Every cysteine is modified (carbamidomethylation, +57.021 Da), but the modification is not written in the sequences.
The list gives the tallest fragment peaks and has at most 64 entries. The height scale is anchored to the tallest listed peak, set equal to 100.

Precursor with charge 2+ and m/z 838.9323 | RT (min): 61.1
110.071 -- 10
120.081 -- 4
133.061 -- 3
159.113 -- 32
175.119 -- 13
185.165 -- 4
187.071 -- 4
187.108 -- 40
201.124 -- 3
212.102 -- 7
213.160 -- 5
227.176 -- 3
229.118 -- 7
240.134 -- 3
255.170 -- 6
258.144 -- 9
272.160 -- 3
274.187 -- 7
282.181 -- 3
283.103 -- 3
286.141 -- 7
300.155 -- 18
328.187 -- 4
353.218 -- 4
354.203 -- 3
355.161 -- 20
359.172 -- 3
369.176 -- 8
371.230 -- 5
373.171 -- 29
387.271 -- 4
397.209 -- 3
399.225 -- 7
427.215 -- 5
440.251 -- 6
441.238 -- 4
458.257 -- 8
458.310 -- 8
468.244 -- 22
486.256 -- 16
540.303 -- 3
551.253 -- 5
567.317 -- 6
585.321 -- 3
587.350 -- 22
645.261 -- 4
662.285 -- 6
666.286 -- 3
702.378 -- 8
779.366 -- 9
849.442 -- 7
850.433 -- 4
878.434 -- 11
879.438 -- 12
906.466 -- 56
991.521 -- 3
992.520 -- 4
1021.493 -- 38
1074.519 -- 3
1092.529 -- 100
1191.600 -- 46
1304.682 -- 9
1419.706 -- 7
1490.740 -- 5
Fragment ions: 175.119 (y1) | 274.187 (y2) | 387.271 (y3) | 458.310 (y4) | 587.350 (y5) | 702.378 (y6) | 849.442 (y7) | 906.466 (y8) | 1021.493 (y9) | 1092.529 (y10) | 1191.600 (y11) | 1304.682 (y12) | 1419.706 (y13) | 1490.740 (y14) | 187.108 (b2) | 258.144 (b3) | 373.171 (b4) | 486.256 (b5) | 585.321 (b6) | 1074.519 (y10-18) | 240.134 (b3-18) | 355.161 (b4-18) | 468.244 (b5-18) | 567.317 (b6-18) | 159.113 (a2) | 458.257 (a5) | 185.165 (int(LV-28)) | 187.071 (int(AD)) | 201.124 (int(DL-28)) | 213.160 (int(LV)) | 229.118 (int(DL)) | 286.141 (int(VAD)) | 300.155 (int(ADL)) | 328.187 (int(DLV)) | 399.225 (int(VADL)) | 120.081 (F immonium)
Shortlist:
* SVADLVADGFDEAIVR	99%
Mass error: +5.0 ppm
Bonds covered: 14 of 15
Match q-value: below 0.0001
Stretches of unproven order: S1-V2

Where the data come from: Digest: trypsin. MS2 spectra: HCD, acquired on Q Exactive.